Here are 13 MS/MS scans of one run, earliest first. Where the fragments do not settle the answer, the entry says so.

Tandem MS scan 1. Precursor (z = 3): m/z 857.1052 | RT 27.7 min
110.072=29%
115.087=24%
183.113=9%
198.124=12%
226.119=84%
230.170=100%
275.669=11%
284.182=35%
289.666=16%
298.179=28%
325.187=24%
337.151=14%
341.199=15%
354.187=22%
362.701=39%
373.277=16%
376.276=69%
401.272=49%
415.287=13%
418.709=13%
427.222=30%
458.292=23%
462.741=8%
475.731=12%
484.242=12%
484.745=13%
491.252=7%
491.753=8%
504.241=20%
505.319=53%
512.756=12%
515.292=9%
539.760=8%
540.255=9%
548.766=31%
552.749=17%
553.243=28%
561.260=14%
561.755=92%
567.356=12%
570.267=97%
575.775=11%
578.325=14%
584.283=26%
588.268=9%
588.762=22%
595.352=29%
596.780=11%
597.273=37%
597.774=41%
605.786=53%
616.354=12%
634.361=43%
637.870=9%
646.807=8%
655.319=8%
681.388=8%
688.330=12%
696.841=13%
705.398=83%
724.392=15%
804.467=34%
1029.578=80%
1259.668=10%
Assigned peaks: 230.170 intact tag, 705.398 y4, 376.276 y1, 505.319 y2, 634.361 y3, 688.330 b4, 616.354 y3-H2O
Best match: [TMT6plex]-EAEEMTEK[TMT6plex]PEMTAEEK[TMT6plex]
Confidence: 0.75

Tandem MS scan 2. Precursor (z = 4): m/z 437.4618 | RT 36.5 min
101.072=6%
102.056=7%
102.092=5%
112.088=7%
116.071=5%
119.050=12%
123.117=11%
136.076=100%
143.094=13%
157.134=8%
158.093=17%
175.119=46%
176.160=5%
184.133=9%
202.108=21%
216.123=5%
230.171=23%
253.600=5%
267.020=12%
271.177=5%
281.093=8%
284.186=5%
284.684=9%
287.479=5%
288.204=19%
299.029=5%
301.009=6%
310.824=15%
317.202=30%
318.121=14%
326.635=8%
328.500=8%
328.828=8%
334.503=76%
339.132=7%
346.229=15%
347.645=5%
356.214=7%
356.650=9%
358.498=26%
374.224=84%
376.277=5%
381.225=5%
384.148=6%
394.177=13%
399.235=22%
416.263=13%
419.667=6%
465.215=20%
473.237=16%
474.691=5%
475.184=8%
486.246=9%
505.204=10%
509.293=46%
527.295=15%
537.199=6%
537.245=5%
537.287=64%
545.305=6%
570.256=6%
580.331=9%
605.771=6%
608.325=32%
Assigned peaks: 136.076 imm. Y, 374.224 b2, 537.287 b3, 509.293 a3, 175.119 y1, 608.325 b4, 317.202 b1, 230.171 intact tag, 399.235 y3-NH3, 288.204 y2, 158.093 y1-NH3, 527.295 y4-H2O, 346.229 a2, 416.263 y3, 505.204 y8-NH3++, 580.331 a4, 102.056 imm. E, 356.214 b2-H2O, 112.088 imm. R-NH3, 545.305 y4, 101.072 imm. Q, 570.256 y9++, 271.177 y2-NH3
Best match: [TMT6plex]-SGYAIQADEEQLR and a potassium ion in place of a proton (+37.956 Da), position not fixed by the fragments
Confidence: 0.90

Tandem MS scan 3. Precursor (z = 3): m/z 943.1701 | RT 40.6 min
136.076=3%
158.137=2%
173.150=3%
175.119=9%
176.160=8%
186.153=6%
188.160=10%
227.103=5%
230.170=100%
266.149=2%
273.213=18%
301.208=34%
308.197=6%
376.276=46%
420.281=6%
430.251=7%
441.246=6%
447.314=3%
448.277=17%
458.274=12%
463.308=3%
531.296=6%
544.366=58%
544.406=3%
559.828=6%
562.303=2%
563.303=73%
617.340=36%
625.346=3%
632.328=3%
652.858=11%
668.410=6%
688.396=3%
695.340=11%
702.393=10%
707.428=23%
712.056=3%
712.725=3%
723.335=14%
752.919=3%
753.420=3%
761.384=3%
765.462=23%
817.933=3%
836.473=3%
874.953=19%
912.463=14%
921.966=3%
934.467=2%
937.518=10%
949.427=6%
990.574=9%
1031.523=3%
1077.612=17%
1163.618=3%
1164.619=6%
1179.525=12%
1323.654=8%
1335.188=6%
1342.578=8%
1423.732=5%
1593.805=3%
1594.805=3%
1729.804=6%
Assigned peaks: 230.170 intact tag, 617.340 b7++, 301.208 b1, 765.462 y7, 874.953 b12++, 273.213 a1, 1077.612 y10, 458.274 y4, 652.858 b8++, 702.393 b9++, 175.119 y1, 990.574 y9, 430.251 b2, 559.828 b6++, 308.197 internal PPL, 441.246 y4-NH3, 668.410 y6, 531.296 b3, 753.420 b10++ 13C, 761.384 b5, 752.919 b10++
Best match: [TMT6plex]-AETTEK[TMT6plex]DAVTEDSPQPPLPSVR selected as M+2
Confidence: 0.99
Molecular formula: C116[13C]8H203N29[15N]2O43
Theoretical neutral mass: 2824.4860 Da
Residues the ladder does not order: T4-E5, E11-D12, P14-Q15, P17-L18, P19-V21

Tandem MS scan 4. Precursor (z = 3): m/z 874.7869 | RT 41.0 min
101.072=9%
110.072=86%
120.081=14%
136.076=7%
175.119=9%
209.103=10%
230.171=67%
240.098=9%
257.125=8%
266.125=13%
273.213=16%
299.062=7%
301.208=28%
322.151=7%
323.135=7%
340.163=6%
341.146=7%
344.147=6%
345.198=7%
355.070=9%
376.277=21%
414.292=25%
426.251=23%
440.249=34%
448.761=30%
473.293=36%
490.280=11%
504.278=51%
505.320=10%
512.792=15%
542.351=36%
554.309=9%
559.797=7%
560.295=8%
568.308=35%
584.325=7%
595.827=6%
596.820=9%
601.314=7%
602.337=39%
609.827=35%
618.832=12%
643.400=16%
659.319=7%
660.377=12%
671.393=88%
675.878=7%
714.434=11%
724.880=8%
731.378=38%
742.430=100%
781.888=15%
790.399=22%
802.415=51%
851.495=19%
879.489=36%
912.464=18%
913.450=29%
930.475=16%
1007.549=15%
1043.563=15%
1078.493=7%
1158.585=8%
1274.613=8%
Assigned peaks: 742.430 b5, 671.393 b4, 110.072 imm. H, 230.171 intact tag, 802.415 y5, 504.278 b7++, 602.337 y3, 731.378 y4, 473.293 y2, 879.489 b6, 542.351 b3, 609.827 b9-H2O++, 568.308 b8++, 440.249 b6++, 913.450 y6-NH3, 301.208 b1, 414.292 b2, 790.399 b12++, 376.277 y1, 851.495 a6, 912.464 y6-H2O, 930.475 y6, 643.400 a4, 273.213 a1, 781.888 b12-NH3++, 1043.563 y7, 1007.549 b7, 266.125 internal HQ, 618.832 b9++, 714.434 a5, 209.103 internal AH, 101.072 imm. Q, 560.295 b8-NH3++ 13C, 257.125 internal QQ, 1158.585 y8, 559.797 b8-NH3++, 584.325 y3-H2O, 344.147 internal LDD
Best match: [TMT6plex]-ALQEAHQQTLDDLQAEED[Dehydrated]K[TMT6plex]
Confidence: 0.90
Molecular formula: C106[13C]8H182N28[15N]2O40
Theoretical neutral mass: 2621.3339 Da
Residues the ladder does not order: L10-D11

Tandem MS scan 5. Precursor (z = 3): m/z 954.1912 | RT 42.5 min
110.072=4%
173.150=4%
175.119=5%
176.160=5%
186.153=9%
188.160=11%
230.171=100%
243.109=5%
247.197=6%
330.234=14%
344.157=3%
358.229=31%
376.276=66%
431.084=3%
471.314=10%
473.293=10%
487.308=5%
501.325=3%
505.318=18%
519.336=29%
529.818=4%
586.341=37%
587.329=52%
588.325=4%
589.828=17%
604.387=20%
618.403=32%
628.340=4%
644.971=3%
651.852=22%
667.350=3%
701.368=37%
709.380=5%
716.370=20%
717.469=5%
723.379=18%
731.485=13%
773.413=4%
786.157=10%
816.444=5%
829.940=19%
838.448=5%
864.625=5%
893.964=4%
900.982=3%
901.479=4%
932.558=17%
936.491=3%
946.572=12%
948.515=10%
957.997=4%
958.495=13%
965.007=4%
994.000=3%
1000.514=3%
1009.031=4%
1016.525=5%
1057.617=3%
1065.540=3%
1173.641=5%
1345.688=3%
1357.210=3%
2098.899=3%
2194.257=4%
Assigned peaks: 230.171 intact tag, 376.276 y1, 587.329 b6++, 586.341 b3, 701.368 b4, 618.403 y3, 358.229 b1, 519.336 y2, 651.852 b7++, 716.370 b8++, 829.940 b10++, 330.234 a1, 731.485 y4, 946.572 y6, 473.293 internal DK[TMT6plex], 948.515 parent-NH3+++, 471.314 b2, 243.109 internal NQ, 1173.641 b6, 893.964 b11++, 529.818 b5++, 957.997 b12++, 1057.617 y7-NH3, 344.157 internal QQS, 501.325 y2-H2O, 1065.540 b14++
Best match: [TMT6plex]-QLDDK[TMT6plex]DEEINQQSQLVE[Methyl]K[TMT6plex]
Confidence: 0.80

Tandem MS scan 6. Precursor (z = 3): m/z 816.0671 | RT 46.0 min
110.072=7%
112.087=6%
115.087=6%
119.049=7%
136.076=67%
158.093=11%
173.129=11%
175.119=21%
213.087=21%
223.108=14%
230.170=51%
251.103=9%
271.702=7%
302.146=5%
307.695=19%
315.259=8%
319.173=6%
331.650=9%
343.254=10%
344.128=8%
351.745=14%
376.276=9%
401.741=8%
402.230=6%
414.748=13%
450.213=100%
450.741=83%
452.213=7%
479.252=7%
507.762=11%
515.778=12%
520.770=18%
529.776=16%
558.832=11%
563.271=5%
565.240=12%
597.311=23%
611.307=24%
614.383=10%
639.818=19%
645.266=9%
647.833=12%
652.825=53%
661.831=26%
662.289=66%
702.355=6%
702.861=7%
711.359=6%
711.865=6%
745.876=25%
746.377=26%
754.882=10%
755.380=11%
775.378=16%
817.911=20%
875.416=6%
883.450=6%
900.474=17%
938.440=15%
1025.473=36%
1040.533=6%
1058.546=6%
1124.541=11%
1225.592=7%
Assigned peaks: 450.213 y4, 450.741 b6++, 136.076 imm. Y, 662.289 y6, 652.825 b10-H2O++, 230.170 intact tag, 1025.473 y9, 746.377 b12-H2O++ 13C, 661.831 b10++, 745.876 b12-H2O++, 611.307 b9++, 175.119 y1, 213.087 internal PD, 307.695 b3++, 520.770 b8-H2O++, 900.474 b6, 529.776 b8++, 775.378 y7, 938.440 y8, 223.108 internal SY-CO, 565.240 y5, 158.093 y1-NH3, 1124.541 y10, 755.380 b12++ 13C, 614.383 b3, 754.882 b12++, 343.254 b1, 645.266 y6-NH3, 331.650 y6++, 251.103 internal SY, 344.128 internal PDM, 315.259 a1, 1225.592 y11, 479.252 b7++, 702.861 b11-H2O++ 13C, 711.865 b11++ 13C, 1040.533 b8-H2O, 711.359 b11++, 1058.546 b8, 112.087 imm. R-NH3, 702.355 b11-H2O++, 883.450 b6-NH3, 319.173 y3, 302.146 y3-NH3
Best match: [TMT6plex]-IRDNGDGTYTVSYLPDMSGR
Confidence: 0.99
Molecular formula: C101[13C]4H165N28[15N]O36S
Theoretical neutral mass: 2445.1797 Da
Residues the ladder does not order: R2-D3, N4-D6, S18-G19

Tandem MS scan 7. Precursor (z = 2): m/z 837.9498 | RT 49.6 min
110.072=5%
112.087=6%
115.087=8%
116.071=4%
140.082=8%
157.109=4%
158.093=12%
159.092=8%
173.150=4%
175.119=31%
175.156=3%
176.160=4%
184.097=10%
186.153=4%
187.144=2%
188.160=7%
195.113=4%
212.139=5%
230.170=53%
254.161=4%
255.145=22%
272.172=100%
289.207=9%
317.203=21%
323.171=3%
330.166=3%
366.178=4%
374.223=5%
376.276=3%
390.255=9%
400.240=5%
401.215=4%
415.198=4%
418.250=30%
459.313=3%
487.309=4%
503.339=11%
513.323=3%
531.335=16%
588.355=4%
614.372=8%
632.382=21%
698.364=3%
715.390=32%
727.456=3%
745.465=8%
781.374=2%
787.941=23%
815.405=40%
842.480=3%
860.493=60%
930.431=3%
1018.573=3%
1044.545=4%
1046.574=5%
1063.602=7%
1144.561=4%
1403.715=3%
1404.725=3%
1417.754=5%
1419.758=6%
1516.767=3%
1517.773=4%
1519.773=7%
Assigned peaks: 272.172 y2, 860.493 b6, 230.170 intact tag, 815.405 y5, 175.119 y1, 418.250 b2, 255.145 y2-NH3, 317.203 b1, 632.382 b4, 531.335 b3, 158.093 y1-NH3, 503.339 a3, 289.207 a1, 390.255 a2, 159.092 imm. W, 614.372 b4-H2O, 745.465 b5, 112.087 imm. R-NH3, 1046.574 b7, 400.240 b2-H2O, 254.161 y2-H2O, 415.198 internal WK[Succinyl], 1144.561 y8, 401.215 y3, 157.109 y1-H2O, 842.480 b6-H2O, 513.323 b3-H2O, 727.456 b5-H2O, 330.166 internal TLD, 1404.725 b9 13C, 1018.573 a7, 1403.715 b9, 930.431 y6
Best match: [TMT6plex]-STITLDWK[Succinyl]EPR
Confidence: 0.90
Molecular formula: C72[13C]4H120N17[15N]O24
Theoretical neutral mass: 1673.8827 Da
Residues the ladder does not order: none

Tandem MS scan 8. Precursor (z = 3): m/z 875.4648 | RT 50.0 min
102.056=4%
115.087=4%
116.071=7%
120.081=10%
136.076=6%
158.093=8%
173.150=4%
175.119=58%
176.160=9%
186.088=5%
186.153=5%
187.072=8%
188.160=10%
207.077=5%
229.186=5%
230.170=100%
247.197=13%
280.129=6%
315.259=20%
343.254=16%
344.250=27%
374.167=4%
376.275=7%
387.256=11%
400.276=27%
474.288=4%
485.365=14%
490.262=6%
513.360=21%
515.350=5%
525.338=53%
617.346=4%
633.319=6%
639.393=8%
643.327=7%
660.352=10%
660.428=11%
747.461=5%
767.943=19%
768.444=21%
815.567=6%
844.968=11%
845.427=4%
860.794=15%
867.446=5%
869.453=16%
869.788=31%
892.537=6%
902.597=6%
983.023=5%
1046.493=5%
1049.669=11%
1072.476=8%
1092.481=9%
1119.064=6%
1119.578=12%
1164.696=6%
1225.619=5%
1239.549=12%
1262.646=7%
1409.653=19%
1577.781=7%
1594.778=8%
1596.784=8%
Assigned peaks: 230.170 intact tag, 175.119 y1, 525.338 y7++, 869.788 parent-NH3+++ 13C, 768.444 y12++ 13C, 767.943 y12++, 869.453 parent-NH3+++, 1049.669 y7, 120.081 imm. F, 158.093 y1-NH3, 1072.476 b8-NH3, 639.393 y9++, 902.597 y6, 815.567 y5, 1164.696 y8, 515.350 y2-NH3, 102.056 imm. E, 845.427 b6
Best match: [TMT6plex]-RSGEGQ[Deamidated]EDAGELDFSGLLK[TMT6plex]R selected as M+1
Confidence: 0.85
Molecular formula: C106[13C]8H185N29[15N]2O39
Theoretical neutral mass: 2622.3655 Da
Residues the ladder does not order: R1-Q6, E7-D8, A9-E11, G16-K19

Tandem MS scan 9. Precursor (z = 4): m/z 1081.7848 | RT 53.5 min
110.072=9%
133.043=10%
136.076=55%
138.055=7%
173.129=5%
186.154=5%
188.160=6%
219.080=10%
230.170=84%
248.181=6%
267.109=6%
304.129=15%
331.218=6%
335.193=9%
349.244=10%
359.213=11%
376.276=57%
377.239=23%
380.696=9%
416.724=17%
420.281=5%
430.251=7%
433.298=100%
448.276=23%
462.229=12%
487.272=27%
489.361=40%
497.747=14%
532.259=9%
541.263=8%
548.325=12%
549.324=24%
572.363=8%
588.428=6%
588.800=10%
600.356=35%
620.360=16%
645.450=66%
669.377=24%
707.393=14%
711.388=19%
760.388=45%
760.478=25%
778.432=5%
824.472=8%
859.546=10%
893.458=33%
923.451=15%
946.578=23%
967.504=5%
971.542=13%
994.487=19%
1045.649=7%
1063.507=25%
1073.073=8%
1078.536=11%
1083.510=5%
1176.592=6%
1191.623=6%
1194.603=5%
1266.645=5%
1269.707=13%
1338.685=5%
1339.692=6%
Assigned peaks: 230.170 intact tag, 645.450 y4, 376.276 y1, 136.076 imm. Y, 760.388 b5, 489.361 y2, 600.356 b4, 487.272 b3, 1063.507 b8-H2O, 760.478 y5, 946.578 y7, 994.487 b7, 923.451 b6, 359.213 b1, 859.546 y6, 219.080 internal AM[Oxidation], 133.043 imm. C(cam), 110.072 imm. H, 572.363 a4, 1045.649 y8, 430.251 b2, 1176.592 b9-H2O, 588.428 y3, 331.218 a1, 267.109 internal EH, 1194.603 b9
Best match: [TMT6plex]-EAGIC[Carbamidomethyl]YASIAM[Oxidation]ATDYDC[Carbamidomethyl]WK[TMT6plex]EHEEAVSVDGVLK[TMT6plex] selected as M+3
Confidence: 0.75
Runners-up: [TMT6plex]-EAGIC[Carbamidomethyl]YASIAMATDYDC[Carbamidomethyl]W[Oxidation]K[TMT6plex]EHEEAVSVDGVLK[TMT6plex] selected as M+3, probability 0.20
The fragments leave the site open.

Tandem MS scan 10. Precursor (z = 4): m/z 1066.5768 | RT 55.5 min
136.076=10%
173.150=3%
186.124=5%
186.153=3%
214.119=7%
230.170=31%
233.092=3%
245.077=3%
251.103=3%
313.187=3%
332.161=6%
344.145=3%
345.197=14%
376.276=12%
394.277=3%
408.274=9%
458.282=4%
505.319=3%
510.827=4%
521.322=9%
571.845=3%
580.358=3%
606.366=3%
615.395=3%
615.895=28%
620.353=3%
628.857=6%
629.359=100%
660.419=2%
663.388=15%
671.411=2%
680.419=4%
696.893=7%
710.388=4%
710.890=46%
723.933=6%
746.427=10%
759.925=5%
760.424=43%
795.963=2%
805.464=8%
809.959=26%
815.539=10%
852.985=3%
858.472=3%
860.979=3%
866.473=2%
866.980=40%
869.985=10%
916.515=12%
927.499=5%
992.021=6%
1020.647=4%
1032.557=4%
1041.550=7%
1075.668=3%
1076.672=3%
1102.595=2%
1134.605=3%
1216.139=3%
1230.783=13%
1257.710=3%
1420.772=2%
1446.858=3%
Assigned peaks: 629.359 b7++, 710.890 b8++, 760.424 b9++, 866.980 b11++, 230.170 intact tag, 615.895 y7++, 809.959 b10++, 663.388 y4, 345.197 b1, 1230.783 y7, 916.515 b12++, 376.276 y1, 815.539 b3, 869.985 y11++, 136.076 imm. Y, 521.322 b5++, 408.274 b3++, 805.464 y10++, 214.119 internal VN, 723.933 y9++, 992.021 y13++, 186.124 internal VN-CO, 927.499 y12++, 458.282 b2, 1020.647 y5, 510.827 y5++, 1032.557 b14-H2O++, 680.419 y8++, 1216.139 y17++, 505.319 y2, 1446.858 y9, 860.979 y11-H2O++, 1134.605 y16++, 344.145 internal VED, 251.103 internal YS, 858.472 b11-NH3++, 313.187 internal VVN, 1257.710 b7, 620.353 b7-H2O++, 571.845 b6++, 606.366 y3, 245.077 internal ED, 233.092 internal YS-H2O, 671.411 y8-H2O++, 1420.772 b8
Best match: [TMT6plex]-DLK[TMT6plex]PETDYVVNVYSVVEDEYSEPLK[TMT6plex]GTEK[TMT6plex] selected as M+1
Confidence: 0.99
Molecular formula: C181[13C]16H309N37[15N]4O62
Theoretical neutral mass: 4261.2705 Da
Residues the ladder does not order: P4-E5, S14-V16, P23-L24

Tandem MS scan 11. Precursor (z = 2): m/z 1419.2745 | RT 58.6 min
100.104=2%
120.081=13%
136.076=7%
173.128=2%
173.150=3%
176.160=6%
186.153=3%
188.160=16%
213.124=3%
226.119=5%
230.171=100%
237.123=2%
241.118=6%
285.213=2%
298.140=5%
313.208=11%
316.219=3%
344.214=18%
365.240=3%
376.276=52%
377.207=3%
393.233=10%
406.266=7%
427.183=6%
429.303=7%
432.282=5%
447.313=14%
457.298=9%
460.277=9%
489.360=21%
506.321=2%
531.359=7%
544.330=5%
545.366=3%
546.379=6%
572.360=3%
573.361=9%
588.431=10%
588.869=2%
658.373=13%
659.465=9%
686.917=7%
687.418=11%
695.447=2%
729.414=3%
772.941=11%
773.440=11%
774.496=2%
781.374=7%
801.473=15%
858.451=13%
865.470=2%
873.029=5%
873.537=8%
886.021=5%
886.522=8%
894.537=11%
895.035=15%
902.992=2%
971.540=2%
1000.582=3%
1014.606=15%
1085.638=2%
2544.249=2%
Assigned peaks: 230.171 intact tag, 376.276 y1, 344.214 b1, 447.313 y2, 858.451 b6, 658.373 b4, 120.081 imm. F, 659.465 y4, 457.298 b2, 429.303 a2, 546.379 y3, 544.330 b3, 729.414 b5, 316.219 a1, 971.540 b7
Best match: [TMT6plex]-NLSNAEIC[Carbamidomethyl]SVFLLDQNELVAK[TMT6plex] selected as M+2
Confidence: 0.98
Molecular formula: C119[13C]8H209N29[15N]2O39S
Theoretical neutral mass: 2834.5254 Da
Residues the ladder does not order: C8-E17

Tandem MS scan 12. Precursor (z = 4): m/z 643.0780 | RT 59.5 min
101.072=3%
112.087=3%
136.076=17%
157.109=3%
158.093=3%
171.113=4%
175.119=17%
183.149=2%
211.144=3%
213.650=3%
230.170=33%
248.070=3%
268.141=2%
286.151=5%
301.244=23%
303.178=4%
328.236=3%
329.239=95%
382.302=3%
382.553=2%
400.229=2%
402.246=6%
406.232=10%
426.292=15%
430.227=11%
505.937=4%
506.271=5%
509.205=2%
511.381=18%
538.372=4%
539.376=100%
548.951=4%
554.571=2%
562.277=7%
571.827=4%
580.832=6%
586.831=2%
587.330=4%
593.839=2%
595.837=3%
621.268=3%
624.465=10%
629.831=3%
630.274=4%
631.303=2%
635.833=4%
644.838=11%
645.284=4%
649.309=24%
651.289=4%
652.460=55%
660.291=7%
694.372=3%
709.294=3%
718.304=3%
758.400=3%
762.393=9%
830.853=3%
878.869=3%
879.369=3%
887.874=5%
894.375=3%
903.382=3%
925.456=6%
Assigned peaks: 539.376 b3, 329.239 b1, 652.460 b4, 230.170 intact tag, 649.309 y5, 301.244 a1, 511.381 a3, 175.119 y1, 136.076 imm. Y, 426.292 b2, 624.465 a4, 762.393 y6, 562.277 y4, 925.456 y7, 402.246 y3, 286.151 y2-NH3, 303.178 y2, 171.113 internal LG, 830.853 y13++, 211.144 internal PL, 157.109 y1-H2O, 709.294 y11-NH3++, 158.093 y1-NH3, 248.070 internal SC[Carbamidomethyl], 112.087 imm. R-NH3, 101.072 imm. Q, 183.149 internal PL-CO, 631.303 y5-H2O
Best match: [TMT6plex]-VPLILGSPEDVQEYLSC[Carbamidomethyl]VQR with a calcium ion in place of two protons (+37.947 Da); the site is not settled
Confidence: 0.90

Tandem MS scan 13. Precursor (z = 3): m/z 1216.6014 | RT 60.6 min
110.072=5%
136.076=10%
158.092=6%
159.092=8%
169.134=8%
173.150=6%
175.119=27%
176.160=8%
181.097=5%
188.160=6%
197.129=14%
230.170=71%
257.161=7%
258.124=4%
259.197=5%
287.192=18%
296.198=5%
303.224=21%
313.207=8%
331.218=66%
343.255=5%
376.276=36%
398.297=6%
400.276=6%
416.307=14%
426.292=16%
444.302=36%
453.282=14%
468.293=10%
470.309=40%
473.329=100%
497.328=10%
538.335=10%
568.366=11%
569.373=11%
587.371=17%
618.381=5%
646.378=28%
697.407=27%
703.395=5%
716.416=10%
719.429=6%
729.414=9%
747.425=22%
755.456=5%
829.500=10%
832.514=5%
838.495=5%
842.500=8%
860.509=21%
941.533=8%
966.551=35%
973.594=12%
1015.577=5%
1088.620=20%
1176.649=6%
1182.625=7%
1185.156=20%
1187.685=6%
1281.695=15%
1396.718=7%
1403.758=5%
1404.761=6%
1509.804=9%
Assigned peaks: 473.329 y2, 230.170 intact tag, 376.276 y1, 697.407 b5, 587.371 y3, 426.292 b2, 1281.695 b11-H2O, 568.366 b4, 497.328 b3, 829.500 y5, 716.416 y4, 136.076 imm. Y, 159.092 imm. W, 941.533 b7, 398.297 a2, 1015.577 y6
Best match: [TMT6plex]-PVAAEPFLSGTSSNYVEEMYC[Carbamidomethyl]AWLENPK[TMT6plex]
Confidence: 0.90
Molecular formula: C159[13C]8H249N35[15N]2O50S2
Theoretical neutral mass: 3646.7730 Da
Residues the ladder does not order: P1-V2, P6-F7, L8-A22

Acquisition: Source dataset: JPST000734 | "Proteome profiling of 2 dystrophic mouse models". This sample is of Mus musculus origin. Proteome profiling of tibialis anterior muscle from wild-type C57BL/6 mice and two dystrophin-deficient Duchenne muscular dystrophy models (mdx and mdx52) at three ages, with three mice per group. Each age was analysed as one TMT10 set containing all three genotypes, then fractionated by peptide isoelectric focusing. Sample conditions: strain: C57BL/6 background; material: tibialis anterior muscle; health: mixed: healthy and Duchenne muscular dystrophy models; multiplexed genotypes: wild type, mdx, mdx52 (3 mice each); fraction: IEF fraction 27. The proteins were cleaved with trypsin. Measured on Q Exactive (HCD).